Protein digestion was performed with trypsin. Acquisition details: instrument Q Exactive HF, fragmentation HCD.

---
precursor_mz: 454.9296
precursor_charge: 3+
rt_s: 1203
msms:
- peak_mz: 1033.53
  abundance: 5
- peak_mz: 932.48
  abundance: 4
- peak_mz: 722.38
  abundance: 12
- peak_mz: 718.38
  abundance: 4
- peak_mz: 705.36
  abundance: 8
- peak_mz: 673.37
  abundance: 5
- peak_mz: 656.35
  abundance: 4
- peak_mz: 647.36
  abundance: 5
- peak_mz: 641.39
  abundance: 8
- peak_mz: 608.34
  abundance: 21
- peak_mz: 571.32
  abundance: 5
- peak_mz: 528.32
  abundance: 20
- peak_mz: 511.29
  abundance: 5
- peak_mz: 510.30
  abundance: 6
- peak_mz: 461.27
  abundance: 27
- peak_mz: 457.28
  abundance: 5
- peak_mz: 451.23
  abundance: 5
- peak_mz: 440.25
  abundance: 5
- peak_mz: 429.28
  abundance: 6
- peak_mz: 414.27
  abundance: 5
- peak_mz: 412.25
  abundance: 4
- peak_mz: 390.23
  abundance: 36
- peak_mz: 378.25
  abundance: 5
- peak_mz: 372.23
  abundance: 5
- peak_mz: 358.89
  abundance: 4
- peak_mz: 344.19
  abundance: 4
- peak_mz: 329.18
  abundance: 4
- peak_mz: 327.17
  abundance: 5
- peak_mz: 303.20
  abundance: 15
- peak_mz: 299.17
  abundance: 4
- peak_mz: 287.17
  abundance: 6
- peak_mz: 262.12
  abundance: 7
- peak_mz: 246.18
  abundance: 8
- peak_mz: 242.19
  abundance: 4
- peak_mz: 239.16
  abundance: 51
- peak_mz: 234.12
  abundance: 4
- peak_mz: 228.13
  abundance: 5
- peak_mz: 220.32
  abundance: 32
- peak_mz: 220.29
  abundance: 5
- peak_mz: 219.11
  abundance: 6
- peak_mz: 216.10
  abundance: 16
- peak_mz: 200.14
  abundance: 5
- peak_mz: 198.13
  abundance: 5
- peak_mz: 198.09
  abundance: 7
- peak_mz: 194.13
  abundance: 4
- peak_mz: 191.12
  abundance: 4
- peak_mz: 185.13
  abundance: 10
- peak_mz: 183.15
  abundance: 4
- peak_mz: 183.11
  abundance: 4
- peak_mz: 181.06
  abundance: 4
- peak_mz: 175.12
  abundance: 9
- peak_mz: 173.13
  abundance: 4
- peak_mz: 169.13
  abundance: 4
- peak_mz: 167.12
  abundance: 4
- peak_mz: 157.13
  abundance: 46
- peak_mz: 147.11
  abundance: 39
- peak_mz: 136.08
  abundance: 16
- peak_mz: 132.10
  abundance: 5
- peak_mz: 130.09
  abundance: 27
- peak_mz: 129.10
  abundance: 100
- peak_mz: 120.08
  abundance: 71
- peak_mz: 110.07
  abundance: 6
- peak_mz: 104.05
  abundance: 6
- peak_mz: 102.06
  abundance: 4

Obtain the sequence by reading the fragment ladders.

For the precursor at m/z 454.9296 in charge state 3+, the neutral mass is 1361.767 Da.

y fragments, read from the C-terminus, starting with one water and one proton (19.018):
y1 147.11: +128.09 = K
y2 246.18: +99.07 = V
y3 303.20: +57.02 = G
y4 390.23: +87.03 = S
y5 461.27: +71.04 = A
y6 608.34: +147.07 = F
y7 722.38: +114.04 = N
Subtracting the last y ion from MH+: 640.39 = a gap that this step does not resolve

Series: b; read from: N-terminus; start: a proton (1.007):
b2 185.13: +184.12 = a mass that would fit A + L/I
b4 414.27: +229.14 = a mass that would fit K + T
b5 528.32: +114.05 = N
b6 641.39: +113.07 = L/I

Combined: [gap 184.12][gap 229.14]NLNFASGVK. These steps give only the mass of each gap. Any L could be I.

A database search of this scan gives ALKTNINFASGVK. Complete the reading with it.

AL accounts for the 184.12 gap (calc. 184.121).
KT accounts for the 229.14 gap (calc. 229.143).
Its calculated mass is 1361.767 Da, and the precursor gives 1361.767.

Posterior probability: 0.99
Peak assignments:
mz,ion
120.08,immonium F
129.10,y1-H2O+
130.09,y1-NH3+
147.11,y1+
157.13,a2+
167.12,b2-H2O+
185.13,b2+
191.12,internal FA-CO
198.09,internal TN-H2O
200.14,internal NI-CO
216.10,internal TN
219.11,internal FA
228.13,internal NI
234.12,internal NF-CO
242.19,internal LK
246.18,y2+
262.12,internal NF
303.20,y3+
329.18,internal TNI
344.19,internal KTN
372.23,y4-H2O+
390.23,y4+
414.27,b4+
457.28,internal LKTN
461.27,y5+
510.30,b5-H2O+
511.29,b5-NH3+
528.32,b5+
608.34,y6+
641.39,b6+
705.36,y7-NH3+
722.38,y7+
932.48,y9-NH3+
1033.53,y10-NH3+